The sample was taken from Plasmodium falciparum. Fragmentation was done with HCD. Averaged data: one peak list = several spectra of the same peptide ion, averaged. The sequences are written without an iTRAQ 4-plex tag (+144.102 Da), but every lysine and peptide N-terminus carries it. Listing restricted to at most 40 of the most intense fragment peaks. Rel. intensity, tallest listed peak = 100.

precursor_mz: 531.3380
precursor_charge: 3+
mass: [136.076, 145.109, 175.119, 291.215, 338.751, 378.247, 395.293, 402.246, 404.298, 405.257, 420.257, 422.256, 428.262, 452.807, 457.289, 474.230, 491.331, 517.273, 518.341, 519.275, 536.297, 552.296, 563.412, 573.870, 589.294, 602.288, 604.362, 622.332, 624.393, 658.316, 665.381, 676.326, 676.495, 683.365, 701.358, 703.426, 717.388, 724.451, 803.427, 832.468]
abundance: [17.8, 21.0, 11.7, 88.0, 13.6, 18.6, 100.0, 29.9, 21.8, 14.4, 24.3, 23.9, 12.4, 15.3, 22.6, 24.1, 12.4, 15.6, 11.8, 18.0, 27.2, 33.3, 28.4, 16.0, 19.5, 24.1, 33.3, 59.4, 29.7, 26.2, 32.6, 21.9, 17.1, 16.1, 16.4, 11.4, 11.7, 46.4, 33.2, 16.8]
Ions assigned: whole tag (145.109) | y(1) (291.215) | y(3)++ (338.751) | y(4)++ (395.293) | b(3)-H2O (428.262) | y(5)++ (452.807) | y(2) (563.412) | y(7)++ (573.870) | y(8)++ (624.393) | y(3) (676.495) | b(6) (803.427)
Plausible peptides:
1. SLTLEDIIKK (99%)
Modified residues: only the fixed ones; Formula: C64[13C]9H130N15[15N]3O20; Bonds covered: 7 of 9; Order taken from the database: S1-L2, L4-E5